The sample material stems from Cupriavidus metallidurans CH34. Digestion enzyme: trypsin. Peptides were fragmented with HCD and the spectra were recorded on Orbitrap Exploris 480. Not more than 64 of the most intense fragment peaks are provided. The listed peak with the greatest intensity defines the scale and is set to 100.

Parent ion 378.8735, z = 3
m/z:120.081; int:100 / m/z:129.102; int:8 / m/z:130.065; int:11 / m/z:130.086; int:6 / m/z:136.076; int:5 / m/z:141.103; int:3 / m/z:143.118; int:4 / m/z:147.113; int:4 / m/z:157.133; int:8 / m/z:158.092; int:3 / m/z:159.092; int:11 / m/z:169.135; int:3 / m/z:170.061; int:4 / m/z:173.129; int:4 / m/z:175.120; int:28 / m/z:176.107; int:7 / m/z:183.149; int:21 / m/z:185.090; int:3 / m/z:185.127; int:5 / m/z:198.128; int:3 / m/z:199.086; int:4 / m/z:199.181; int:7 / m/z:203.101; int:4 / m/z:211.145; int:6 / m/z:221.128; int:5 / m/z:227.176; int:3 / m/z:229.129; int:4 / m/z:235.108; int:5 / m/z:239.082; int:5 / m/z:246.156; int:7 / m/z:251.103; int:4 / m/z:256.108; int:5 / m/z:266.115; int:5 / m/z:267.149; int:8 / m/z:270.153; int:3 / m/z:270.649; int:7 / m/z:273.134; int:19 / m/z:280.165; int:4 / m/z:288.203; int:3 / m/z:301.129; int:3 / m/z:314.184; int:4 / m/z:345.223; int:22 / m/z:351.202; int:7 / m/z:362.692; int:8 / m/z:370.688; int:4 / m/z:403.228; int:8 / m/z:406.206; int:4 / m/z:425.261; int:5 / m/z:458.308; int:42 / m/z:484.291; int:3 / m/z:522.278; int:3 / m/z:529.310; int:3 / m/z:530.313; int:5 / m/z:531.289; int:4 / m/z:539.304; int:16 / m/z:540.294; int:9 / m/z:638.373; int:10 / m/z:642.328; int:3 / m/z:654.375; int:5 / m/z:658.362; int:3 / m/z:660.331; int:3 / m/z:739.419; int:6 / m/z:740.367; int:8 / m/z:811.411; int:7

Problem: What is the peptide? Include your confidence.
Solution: FFTTVNHLR
Confidence: almost certain, 99%

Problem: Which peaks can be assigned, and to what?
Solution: 120.081 imm. F, 158.092 y1-NH3+, 175.120 y1+, 267.149 a2+, 270.153 y4++, 288.203 y2+, 425.261 y3+, 522.278 y4-NH3+, 539.304 y4+, 638.373 y5+, 739.419 y6+

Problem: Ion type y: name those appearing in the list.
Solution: y1, y2, y3, y4, y5 and y6.

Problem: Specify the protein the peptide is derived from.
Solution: Probable GTP-binding protein EngB (engB, Q1LI69), residues 9 to 17.